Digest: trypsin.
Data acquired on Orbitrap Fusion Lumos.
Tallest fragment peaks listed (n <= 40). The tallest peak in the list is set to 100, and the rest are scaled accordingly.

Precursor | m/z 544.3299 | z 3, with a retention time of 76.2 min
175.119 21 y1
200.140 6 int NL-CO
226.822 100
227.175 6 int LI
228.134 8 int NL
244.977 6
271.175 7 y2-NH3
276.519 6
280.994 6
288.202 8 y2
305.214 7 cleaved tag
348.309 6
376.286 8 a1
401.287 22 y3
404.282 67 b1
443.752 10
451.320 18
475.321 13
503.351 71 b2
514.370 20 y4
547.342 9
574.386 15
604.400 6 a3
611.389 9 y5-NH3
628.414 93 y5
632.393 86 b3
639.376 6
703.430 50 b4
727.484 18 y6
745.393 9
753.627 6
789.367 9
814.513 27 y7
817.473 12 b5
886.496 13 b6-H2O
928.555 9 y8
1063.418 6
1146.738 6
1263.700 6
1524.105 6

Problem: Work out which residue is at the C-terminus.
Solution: Arginine, written R.

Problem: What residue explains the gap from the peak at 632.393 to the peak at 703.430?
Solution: gap=71.037; residue=alanine (A); residue mass=71.037

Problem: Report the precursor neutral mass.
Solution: 1629.968 Da, where the mass equals 3 times (m/z − 1.00728).

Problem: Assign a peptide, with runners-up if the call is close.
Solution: [TMTpro]-VVEANSVNLILR, probability 99%